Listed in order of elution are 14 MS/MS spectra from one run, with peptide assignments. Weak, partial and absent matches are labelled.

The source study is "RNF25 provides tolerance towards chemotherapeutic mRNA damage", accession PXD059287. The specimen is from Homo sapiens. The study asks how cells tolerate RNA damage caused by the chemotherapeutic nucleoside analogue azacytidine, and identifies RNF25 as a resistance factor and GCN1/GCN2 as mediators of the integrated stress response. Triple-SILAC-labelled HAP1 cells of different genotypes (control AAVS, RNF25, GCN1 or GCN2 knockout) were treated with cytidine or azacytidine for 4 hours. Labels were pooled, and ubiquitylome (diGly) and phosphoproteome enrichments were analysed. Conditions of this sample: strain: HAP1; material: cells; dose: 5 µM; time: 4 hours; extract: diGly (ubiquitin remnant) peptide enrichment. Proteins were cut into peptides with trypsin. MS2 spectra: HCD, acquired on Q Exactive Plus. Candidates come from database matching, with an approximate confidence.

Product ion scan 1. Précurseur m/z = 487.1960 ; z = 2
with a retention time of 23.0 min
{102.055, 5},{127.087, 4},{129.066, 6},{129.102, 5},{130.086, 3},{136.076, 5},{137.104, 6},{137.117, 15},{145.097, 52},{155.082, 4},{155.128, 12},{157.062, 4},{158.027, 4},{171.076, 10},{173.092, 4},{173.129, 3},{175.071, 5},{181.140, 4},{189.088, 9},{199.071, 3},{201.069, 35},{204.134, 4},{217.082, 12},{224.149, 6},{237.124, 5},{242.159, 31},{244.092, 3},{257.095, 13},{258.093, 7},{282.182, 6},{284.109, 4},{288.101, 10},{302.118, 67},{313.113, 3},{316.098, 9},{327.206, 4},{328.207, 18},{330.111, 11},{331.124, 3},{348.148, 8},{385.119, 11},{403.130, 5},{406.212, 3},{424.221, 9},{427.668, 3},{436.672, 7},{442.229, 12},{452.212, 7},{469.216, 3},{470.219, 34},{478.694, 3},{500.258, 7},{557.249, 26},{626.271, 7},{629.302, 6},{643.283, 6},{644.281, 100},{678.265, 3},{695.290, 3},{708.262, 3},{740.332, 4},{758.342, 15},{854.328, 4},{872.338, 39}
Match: TC[+125.0477]SSC[+125.0477]SK[+8.0142] (high, 90%)
Fragment matches: y1-H2O (137.117), y1 (155.128), int(SS-H2O) (157.062), int(SS) (175.071), y2-H2O (224.149), y2 (242.159), int(C[+125.0477]S-CO) (288.101), a2 (302.118), int(C[+125.0477]S) (316.098), b2 (330.111), int(C[+125.0477]SS-H2O) (385.119), int(C[+125.0477]SS) (403.130), y6-H2O^2 (427.668), y6^2 (436.672), y3 (470.219), y4 (557.249), y5-H2O (626.271), y5 (644.281), y6-H2O (854.328), y6 (872.338)

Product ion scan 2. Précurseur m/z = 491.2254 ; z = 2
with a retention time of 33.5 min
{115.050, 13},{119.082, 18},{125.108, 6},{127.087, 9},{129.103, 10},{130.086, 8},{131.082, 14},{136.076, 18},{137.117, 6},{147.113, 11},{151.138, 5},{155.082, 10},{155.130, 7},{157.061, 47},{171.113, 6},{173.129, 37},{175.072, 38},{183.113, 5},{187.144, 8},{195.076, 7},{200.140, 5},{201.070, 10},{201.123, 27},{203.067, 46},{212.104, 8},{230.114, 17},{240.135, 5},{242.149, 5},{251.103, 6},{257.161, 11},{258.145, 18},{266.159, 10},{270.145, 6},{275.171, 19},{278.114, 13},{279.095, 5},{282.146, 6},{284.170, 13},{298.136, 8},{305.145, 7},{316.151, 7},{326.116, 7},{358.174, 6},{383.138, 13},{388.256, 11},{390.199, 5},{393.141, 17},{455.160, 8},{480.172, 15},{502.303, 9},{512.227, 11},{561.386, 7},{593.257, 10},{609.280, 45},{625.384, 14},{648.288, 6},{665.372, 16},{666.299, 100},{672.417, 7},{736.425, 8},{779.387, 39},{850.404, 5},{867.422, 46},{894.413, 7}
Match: SDLGPC[+125.0477]EK[+8.0142] (high, 90%)
Fragment matches: y1-H2O (137.117), y1 (155.130), a2 (175.072), b2 (203.067), y2-H2O (266.159), y2 (284.170), y4^2 (305.145), b3 (316.151), int(GPC[+125.0477]) (383.138), y6^2 (390.199), int(PC[+125.0477]E) (455.160), y3 (512.227), y4 (609.280), y5-H2O (648.288), y5 (666.299), y6 (779.387), y7 (894.413)

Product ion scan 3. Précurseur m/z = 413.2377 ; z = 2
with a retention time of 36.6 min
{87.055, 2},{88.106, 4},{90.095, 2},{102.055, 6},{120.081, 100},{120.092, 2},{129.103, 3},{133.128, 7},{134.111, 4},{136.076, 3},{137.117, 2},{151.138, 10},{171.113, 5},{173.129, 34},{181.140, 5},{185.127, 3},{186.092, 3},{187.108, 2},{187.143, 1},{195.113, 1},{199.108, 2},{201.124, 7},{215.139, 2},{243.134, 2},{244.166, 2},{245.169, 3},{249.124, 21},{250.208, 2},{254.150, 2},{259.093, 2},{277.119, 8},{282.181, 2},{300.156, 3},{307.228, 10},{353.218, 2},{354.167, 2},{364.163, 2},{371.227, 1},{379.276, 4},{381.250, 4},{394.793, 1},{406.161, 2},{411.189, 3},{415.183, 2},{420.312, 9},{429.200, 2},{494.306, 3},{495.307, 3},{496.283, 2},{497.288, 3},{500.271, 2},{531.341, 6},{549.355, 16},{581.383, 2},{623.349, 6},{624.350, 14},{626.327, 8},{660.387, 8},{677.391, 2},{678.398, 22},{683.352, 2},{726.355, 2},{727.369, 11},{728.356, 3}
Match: FEELGVK[+4.0251] (very high, 99%)
Explained intensity: 60%
Fragment matches: imm E (102.055), imm F (120.081), y1-H2O (133.128), y1-NH3 (134.111), y1 (151.138), int(LG) (171.113), int(EL-CO) (215.139), int(EL) (243.134), a2 (249.124), y2 (250.208), int(EE) (259.093), b2 (277.119), int(ELG) (300.156), y3 (307.228), b3 (406.161), y4 (420.312), int(EELG) (429.200), y5-H2O (531.341), y5 (549.355), y6-H2O (660.387), y6 (678.398)

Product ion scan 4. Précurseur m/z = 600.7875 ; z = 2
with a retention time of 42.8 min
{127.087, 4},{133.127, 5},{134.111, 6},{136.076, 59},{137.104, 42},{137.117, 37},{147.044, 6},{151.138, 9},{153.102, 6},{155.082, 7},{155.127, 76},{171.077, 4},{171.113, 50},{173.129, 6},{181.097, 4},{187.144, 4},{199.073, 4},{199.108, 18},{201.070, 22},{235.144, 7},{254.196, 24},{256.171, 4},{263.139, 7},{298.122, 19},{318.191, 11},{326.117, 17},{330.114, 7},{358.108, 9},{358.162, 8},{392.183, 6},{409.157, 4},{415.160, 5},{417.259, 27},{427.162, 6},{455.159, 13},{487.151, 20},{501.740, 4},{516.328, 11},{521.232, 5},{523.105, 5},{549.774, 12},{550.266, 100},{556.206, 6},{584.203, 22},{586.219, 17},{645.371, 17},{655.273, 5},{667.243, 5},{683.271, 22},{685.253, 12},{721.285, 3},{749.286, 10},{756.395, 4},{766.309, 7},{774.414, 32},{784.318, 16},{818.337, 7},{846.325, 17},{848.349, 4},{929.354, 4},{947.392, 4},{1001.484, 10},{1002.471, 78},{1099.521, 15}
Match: TPC[+125.0477]EEVYVK[+8.0142] (high, 90%)
Fragment matches: imm Y (136.076), y1-H2O (137.117), y1 (155.127), a2 (171.113), b2-H2O (181.097), b2 (199.108), int(VY-CO) (235.144), y2 (254.196), int(VY) (263.139), int(PC[+125.0477]-CO) (298.122), int(PC[+125.0477]) (326.117), int(C[+125.0477]E-CO) (330.114), int(C[+125.0477]E) (358.108), int(EEV) (358.162), int(EVY) (392.183), b3-H2O (409.157), y3 (417.259), b3 (427.162), int(PC[+125.0477]E) (455.159), int(C[+125.0477]EE) (487.151), y7^2 (501.740), y4 (516.328), y8^2 (550.266), b4 (556.206), int(PC[+125.0477]EE) (584.203), int(C[+125.0477]EEV) (586.219), y5 (645.371), b5-H2O (667.243), int(PC[+125.0477]EEV) (683.271), b5 (685.253), b6-H2O (766.309), y6 (774.414), b6 (784.318), b7 (947.392), y7 (1002.471), y8 (1099.521)

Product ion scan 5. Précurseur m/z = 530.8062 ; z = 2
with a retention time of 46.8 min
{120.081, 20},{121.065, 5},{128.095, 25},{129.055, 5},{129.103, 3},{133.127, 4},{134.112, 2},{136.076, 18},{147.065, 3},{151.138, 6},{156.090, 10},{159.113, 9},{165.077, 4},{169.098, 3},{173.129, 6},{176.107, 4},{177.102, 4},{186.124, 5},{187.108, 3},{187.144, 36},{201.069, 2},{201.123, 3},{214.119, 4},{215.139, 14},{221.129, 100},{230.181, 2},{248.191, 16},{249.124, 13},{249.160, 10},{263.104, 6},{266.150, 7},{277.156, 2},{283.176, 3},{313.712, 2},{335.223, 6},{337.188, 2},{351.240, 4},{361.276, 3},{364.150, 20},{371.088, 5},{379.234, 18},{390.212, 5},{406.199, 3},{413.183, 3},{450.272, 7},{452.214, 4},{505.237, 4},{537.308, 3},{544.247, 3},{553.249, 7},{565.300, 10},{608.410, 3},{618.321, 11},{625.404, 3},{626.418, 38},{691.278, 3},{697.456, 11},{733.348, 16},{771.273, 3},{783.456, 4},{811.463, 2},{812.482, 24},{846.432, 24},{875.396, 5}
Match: TFDAPPALPK[+4.0251] (very high, 99%)
Explained intensity: 49%
Fragment matches: imm F (120.081), y1-H2O (133.127), y1-NH3 (134.112), y1 (151.138), int(AP) (169.098), a2 (221.129), y2-H2O (230.181), y2 (248.191), b2 (249.124), int(FD) (263.104), int(APP) (266.150), y6^2 (313.712), int(APPA) (337.188), y3 (361.276), b3 (364.150), int(PPAL) (379.234), y6 (626.418), y7 (697.456), y8 (812.482)

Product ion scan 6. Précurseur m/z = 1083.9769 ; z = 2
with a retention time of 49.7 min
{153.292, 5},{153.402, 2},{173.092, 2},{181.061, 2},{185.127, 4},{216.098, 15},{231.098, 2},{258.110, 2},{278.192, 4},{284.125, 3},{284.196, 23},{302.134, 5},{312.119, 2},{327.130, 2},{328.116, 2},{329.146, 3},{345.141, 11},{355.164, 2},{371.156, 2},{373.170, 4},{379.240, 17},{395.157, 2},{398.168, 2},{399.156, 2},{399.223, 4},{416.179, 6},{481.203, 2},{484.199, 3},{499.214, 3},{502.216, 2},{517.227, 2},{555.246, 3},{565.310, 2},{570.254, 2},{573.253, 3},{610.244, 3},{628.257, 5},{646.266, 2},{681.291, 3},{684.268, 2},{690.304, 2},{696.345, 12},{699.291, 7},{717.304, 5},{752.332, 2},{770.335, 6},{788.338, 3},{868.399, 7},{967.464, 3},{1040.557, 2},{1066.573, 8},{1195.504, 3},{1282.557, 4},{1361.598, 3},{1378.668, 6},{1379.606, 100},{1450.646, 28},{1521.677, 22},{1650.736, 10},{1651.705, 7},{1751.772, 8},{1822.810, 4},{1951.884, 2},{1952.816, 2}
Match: SQEATEAAPSC[+125.0477]VGDMADTPR[+6.0201] (high, 90%)
Fragment matches: int(AT) (173.092), b2 (216.098), int(TE) (231.098), int(QE) (258.110), y2 (278.192), int(EAT-H2O) (284.125), int(EAT) (302.134), b3-H2O (327.130), b3-NH3 (328.116), int(QEA) (329.146), b3 (345.141), int(ATEA) (373.170), y3 (379.240), b4-H2O (398.168), b4-NH3 (399.156), b4 (416.179), b5-H2O (499.214), b5 (517.227), y5 (565.310), b6-H2O (628.257), b6 (646.266), y12-H2O^2 (681.291), int(PSC[+125.0477]VGD) (684.268), y12^2 (690.304), y6 (696.345), b7-H2O (699.291), b7 (717.304), y14-H2O^2 (752.332), b8-H2O (770.335), b8 (788.338), y8 (868.399), y9 (967.464), y10 (1195.504), y11 (1282.557), y12-H2O (1361.598), y12 (1379.606), y13 (1450.646), y14 (1521.677), y15 (1650.736), y16 (1751.772), y17 (1822.810)

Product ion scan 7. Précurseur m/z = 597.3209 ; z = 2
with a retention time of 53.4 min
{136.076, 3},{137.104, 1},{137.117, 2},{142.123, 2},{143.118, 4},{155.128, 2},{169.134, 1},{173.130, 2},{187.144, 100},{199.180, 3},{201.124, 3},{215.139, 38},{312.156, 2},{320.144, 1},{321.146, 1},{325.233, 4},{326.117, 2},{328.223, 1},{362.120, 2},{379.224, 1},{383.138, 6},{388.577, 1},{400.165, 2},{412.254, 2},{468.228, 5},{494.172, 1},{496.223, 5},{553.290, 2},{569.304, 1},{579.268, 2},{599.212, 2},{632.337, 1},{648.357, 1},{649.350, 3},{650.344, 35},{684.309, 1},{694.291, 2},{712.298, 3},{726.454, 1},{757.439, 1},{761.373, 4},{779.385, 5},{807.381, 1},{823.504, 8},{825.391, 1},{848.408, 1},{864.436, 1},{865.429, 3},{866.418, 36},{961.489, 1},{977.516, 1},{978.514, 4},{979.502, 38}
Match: TLISEPC[+125.0477]GIK[+8.0142] (high, 90%)
Fragment matches: y1-H2O (137.117), y1 (155.128), int(IS-CO) (173.130), a2 (187.144), int(IS) (201.124), b2 (215.139), y3 (325.233), int(PC[+125.0477]) (326.117), b3 (328.223), int(PC[+125.0477]G) (383.138), int(PC[+125.0477]GI) (496.223), y4 (553.290), y5 (650.344), y6-H2O (761.373), y6 (779.385), y7-H2O (848.408), y7 (866.418), y8-H2O (961.489), y8 (979.502)

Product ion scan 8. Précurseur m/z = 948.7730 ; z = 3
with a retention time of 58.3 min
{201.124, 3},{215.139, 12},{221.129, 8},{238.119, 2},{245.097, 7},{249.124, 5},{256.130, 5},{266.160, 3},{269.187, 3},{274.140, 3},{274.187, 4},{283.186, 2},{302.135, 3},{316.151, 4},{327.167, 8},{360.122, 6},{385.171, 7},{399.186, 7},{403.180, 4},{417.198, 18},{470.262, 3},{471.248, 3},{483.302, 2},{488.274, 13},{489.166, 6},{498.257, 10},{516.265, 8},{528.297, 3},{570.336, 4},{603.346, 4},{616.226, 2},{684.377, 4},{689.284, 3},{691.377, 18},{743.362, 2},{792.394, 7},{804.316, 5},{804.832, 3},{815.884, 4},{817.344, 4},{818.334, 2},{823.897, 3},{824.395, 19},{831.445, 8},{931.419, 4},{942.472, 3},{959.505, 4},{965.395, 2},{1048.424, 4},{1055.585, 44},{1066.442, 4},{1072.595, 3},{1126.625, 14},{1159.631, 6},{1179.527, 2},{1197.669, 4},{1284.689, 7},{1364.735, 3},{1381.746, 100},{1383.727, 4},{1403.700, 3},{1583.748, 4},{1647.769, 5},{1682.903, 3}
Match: TFTTNDSDTTIPM[+15.9949]DESLQFNSSLQK[+8.0142] (high, 90%)
Explained intensity: 25%
Fragment matches: a2 (221.129), b2 (249.124), y2-NH3 (266.160), y2 (283.186), int(PM[+15.9949]D) (360.122), y8-H2O^2 (471.248), y4 (483.302), int(PM[+15.9949]DE) (489.166), y5 (570.336), y6 (684.377), int(PM[+15.9949]DESL) (689.284), y14-CH4SO^2 (792.394), y14-NH3^2 (815.884), y14^2 (824.395), y7 (831.445), y8-NH3 (942.472), y8 (959.505), b9-H2O (965.395), b10-H2O (1066.442), y9 (1072.595), y10 (1159.631), b11-H2O (1179.527), y12 (1403.700), y14 (1647.769)

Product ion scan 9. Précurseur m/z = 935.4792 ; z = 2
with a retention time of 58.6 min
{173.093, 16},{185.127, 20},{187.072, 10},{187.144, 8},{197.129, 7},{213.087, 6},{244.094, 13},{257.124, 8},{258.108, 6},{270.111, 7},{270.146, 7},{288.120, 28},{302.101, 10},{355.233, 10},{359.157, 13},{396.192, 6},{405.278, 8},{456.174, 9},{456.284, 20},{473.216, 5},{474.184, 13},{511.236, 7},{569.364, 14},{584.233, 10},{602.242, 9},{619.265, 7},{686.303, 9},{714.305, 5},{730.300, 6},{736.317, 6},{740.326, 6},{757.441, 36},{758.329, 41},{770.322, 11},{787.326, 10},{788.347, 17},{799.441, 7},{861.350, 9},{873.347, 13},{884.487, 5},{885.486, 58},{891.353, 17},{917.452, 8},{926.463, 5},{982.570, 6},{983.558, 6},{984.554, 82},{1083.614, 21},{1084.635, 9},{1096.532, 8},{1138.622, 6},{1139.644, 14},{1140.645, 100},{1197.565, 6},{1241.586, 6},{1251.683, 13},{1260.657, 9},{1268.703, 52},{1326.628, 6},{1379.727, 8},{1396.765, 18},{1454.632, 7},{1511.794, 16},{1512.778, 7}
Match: TADADQQGVVQGMITGIR[+10.0083] (very high, 99%)
Explained intensity: 64%
Fragment matches: b2 (173.093), y1 (185.127), int(AD) (187.072), int(DQ) (244.094), int(QQ) (257.124), int(ADA) (258.108), b3-H2O (270.111), b3 (288.120), int(DAD) (302.101), y3 (355.233), b4 (359.157), b5-H2O (456.174), y4 (456.284), b5 (474.184), y5 (569.364), b6-H2O (584.233), b6 (602.242), b7 (730.300), b8 (787.326), y8 (885.486), prec-H2O^2 (926.463), y9 (984.554), y10 (1083.614), y11 (1140.645), y12-NH3 (1251.683), y12 (1268.703), y13-NH3 (1379.727), y13 (1396.765), y14 (1511.794)

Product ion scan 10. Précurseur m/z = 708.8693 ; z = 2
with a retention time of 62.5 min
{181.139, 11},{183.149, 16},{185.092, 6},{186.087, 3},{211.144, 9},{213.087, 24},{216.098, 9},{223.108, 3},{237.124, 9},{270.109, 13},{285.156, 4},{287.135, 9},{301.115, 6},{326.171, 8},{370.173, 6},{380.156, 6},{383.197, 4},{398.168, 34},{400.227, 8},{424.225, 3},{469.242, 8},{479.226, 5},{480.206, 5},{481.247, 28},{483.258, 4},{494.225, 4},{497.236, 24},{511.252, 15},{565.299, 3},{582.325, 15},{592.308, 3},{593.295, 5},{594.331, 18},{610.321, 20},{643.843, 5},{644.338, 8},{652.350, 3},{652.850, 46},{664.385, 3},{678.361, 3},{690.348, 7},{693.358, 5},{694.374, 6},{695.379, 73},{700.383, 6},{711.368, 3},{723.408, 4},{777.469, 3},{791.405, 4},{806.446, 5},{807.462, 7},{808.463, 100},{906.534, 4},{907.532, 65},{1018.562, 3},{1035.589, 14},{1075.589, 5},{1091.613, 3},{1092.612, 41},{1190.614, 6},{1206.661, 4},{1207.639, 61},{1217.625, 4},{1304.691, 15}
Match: unidentified

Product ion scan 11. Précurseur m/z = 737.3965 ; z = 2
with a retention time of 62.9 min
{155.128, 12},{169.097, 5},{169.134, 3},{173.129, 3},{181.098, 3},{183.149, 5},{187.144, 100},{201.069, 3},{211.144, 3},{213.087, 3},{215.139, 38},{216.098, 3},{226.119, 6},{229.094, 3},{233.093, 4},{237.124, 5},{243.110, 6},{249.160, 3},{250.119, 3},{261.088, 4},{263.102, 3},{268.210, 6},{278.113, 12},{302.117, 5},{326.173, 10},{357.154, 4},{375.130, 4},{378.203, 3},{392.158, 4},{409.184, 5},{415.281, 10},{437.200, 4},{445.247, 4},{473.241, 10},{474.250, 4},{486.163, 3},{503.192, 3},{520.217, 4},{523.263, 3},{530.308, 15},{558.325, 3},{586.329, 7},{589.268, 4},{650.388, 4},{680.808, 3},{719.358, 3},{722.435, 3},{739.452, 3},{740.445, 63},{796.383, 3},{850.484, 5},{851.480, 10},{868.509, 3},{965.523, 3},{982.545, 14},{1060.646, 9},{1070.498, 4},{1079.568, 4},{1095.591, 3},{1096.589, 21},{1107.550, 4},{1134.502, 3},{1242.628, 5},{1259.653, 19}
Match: TLYNNQPIDFLK[+8.0142] (very high, 99%)
Explained intensity: 77%
Fragment matches: y1 (155.128), int(PI-CO) (183.149), a2 (187.144), int(PI) (211.144), b2 (215.139), int(QP) (226.119), int(NN) (229.094), int(NQ) (243.110), int(YN-CO) (250.119), int(DF) (263.102), y2 (268.210), int(YN) (278.113), int(PID) (326.173), int(NNQ) (357.154), b3 (378.203), int(YNN) (392.158), y3 (415.281), int(PIDF) (473.241), int(YNNQ) (520.217), y4 (530.308), int(PIDFL) (586.329), b5-NH3 (589.268), y6-H2O (722.435), y6 (740.445), y7-NH3 (851.480), y7 (868.509), y8-NH3 (965.523), y8 (982.545), y9-NH3 (1079.568), y9 (1096.589), y10-NH3 (1242.628), y10 (1259.653)

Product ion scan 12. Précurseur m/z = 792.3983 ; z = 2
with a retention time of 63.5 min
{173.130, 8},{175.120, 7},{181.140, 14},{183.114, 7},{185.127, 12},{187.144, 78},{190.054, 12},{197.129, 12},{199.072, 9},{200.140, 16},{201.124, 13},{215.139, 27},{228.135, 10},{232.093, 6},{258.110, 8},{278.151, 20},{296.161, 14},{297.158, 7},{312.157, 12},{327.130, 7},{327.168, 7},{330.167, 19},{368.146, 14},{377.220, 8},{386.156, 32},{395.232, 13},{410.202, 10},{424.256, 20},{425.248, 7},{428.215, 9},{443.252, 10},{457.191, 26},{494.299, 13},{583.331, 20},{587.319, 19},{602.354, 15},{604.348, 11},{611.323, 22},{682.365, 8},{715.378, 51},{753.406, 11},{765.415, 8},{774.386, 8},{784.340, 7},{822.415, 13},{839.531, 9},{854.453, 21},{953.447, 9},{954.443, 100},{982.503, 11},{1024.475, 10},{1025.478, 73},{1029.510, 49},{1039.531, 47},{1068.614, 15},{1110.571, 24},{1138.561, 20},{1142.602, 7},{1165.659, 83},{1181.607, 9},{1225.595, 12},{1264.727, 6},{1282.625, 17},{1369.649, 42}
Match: TLSGSIAPMDVC[+125.0477]VR[+10.0083] (high, 90%)
Fragment matches: y1 (185.127), a2 (187.144), b2-H2O (197.129), b2 (215.139), int(SGS) (232.093), b5-H2O (428.215), y4 (611.323), y7 (954.443), y8 (1025.478), y9 (1138.561), y10 (1225.595), y11 (1282.625), y12 (1369.649)

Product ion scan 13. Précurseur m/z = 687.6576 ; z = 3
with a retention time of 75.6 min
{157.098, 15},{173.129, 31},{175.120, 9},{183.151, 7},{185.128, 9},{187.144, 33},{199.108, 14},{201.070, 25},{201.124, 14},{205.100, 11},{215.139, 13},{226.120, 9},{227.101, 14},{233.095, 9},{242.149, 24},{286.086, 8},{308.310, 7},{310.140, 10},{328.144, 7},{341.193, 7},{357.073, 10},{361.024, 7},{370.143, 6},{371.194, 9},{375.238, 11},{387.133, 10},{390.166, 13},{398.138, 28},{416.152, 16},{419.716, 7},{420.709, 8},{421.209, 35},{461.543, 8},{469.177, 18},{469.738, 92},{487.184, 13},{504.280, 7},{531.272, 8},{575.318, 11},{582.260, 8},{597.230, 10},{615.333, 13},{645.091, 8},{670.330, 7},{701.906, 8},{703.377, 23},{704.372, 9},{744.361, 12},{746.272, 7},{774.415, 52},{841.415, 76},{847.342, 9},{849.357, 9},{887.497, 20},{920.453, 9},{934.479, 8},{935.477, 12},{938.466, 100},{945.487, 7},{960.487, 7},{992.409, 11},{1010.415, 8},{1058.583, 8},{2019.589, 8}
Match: TMC[+125.0477]GTLDYLPPEMIEGR[+10.0083] (high, 90%)
Fragment matches: y1 (185.128), a2 (205.100), b2 (233.095), y2 (242.149), y3 (371.194), int(C[+125.0477]GT) (387.133), y7^2 (421.209), y8^2 (469.738), y6 (744.361), y7 (841.415), b7 (847.342), y8-H2O (920.453), y8 (938.466), b8 (1010.415)

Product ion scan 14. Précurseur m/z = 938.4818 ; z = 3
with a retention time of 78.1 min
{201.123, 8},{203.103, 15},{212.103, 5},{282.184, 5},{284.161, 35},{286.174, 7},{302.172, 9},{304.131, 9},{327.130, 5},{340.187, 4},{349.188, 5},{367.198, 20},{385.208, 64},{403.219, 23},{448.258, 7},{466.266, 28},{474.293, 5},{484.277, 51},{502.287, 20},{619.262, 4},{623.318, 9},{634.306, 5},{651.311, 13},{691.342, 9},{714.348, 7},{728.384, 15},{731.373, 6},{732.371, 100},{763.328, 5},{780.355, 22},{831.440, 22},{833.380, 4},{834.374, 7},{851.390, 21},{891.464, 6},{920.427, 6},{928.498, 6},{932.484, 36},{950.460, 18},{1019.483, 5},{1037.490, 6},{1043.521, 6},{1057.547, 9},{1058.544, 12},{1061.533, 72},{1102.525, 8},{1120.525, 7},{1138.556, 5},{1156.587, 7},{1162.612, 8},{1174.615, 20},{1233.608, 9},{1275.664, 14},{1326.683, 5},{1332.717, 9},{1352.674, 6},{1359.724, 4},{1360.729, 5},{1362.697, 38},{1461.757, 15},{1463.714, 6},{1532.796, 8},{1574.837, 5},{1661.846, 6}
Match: TTVTVPNDGGPIEAVSTIETVPYWTR[+10.0083] (very high, 99%)
Explained intensity: 64%
Fragment matches: int(TV) (201.123), b2 (203.103), int(PN) (212.103), b3-H2O (284.161), y2 (286.174), b3 (302.172), int(PND) (327.130), int(PIE) (340.187), b4-H2O (385.208), b4 (403.219), a5 (474.293), b5-H2O (484.277), b5 (502.287), y5 (732.371), y6 (831.440), y7 (932.484), y8-H2O (1043.521), y8 (1061.533), y21^2 (1156.587), y9 (1174.615), y10 (1275.664), b14 (1352.674), y11 (1362.697), y12 (1461.757), y13 (1532.796), y14 (1661.846)